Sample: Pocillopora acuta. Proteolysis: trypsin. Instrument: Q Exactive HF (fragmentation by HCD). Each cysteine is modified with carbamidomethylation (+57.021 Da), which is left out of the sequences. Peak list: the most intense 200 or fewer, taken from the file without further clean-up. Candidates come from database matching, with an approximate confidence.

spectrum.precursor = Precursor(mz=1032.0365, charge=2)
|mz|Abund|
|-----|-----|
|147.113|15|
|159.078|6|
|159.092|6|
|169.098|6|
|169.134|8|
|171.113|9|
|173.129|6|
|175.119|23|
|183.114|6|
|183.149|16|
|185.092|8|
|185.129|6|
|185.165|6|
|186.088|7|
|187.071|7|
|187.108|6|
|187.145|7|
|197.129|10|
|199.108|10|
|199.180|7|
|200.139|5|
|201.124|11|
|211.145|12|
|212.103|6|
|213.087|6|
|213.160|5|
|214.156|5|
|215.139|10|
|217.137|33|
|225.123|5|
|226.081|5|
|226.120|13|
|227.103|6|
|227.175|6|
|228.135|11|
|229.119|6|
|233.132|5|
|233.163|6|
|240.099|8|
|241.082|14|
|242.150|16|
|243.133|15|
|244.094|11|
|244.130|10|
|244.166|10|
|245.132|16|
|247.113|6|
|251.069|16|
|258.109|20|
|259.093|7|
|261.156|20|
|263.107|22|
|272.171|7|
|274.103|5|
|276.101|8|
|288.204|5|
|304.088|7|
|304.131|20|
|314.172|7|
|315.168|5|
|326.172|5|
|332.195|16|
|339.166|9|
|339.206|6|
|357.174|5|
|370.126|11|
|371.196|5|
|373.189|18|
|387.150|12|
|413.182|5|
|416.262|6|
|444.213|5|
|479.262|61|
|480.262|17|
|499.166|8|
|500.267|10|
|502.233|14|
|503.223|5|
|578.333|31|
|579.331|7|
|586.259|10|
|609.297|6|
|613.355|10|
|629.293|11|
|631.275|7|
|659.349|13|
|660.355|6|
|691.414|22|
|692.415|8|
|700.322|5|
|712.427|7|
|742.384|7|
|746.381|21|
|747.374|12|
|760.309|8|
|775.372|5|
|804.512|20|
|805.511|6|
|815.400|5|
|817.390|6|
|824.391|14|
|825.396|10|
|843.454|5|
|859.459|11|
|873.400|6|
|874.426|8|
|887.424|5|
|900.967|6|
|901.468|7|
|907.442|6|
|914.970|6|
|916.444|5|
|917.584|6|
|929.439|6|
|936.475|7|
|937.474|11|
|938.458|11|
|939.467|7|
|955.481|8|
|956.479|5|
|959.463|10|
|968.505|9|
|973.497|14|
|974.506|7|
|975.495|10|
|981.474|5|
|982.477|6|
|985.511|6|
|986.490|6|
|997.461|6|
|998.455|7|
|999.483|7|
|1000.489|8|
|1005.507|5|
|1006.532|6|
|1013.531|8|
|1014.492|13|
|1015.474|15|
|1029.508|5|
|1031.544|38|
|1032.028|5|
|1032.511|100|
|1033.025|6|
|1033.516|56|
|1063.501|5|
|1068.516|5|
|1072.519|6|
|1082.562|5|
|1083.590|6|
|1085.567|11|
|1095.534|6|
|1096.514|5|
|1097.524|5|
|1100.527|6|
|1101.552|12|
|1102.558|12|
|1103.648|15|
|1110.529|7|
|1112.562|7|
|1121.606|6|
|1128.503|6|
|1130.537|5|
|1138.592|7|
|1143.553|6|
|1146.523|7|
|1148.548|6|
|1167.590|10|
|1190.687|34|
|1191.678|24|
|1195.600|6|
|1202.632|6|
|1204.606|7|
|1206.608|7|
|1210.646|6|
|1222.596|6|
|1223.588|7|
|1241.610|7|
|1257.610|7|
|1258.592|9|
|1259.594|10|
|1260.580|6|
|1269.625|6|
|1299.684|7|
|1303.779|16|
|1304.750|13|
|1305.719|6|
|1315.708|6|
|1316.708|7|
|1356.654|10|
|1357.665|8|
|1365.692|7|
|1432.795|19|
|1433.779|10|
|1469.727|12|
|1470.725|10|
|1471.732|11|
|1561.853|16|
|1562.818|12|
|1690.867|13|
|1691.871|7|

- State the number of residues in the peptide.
  18 residues in total.

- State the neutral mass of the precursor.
  Multiplying (m/z − 1.00728) by 2 gives a neutral mass of 2062.058 Da.

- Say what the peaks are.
  147.113 y1, 261.156 y2, 332.195 y3, 479.262 y4, 578.333 y5, 691.414 y6, 804.512 y7, 917.584 y8, 1103.648 y10, 1190.687 y11, 1303.779 y12, 1432.795 y13, 1561.853 y14, 1690.867 y15, 245.132 b2, 373.189 b3, 502.233 b4, 631.275 b5, 760.309 b6, 873.400 b7, 1259.594 b11, 244.130 y2-NH3, 315.168 y3-NH3, 900.967 y16-H2O++, 1128.503 b10-H2O, 217.137 a2, 274.103 SDA internal, 371.196 LQE internal, 387.150 QEE internal, 480.262 y4 isotope, 579.331 y5 isotope, 692.415 y6 isotope, 805.511 y7 isotope, 901.468 y16-H2O++ isotope, 1691.871 y15 isotope

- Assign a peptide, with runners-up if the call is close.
  - MLQEEELSDAILLVFANK: firm, 99%

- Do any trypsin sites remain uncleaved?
  None.

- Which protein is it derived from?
  ADP-ribosylation factor (PMEA_00018771, A0AAU9X7W9, Pocillopora meandrina), residues 110 to 127.

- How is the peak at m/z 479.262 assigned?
  m/z: 479.262 | Ion: y4 | Description: the last 4 residues (FANK), charge 1+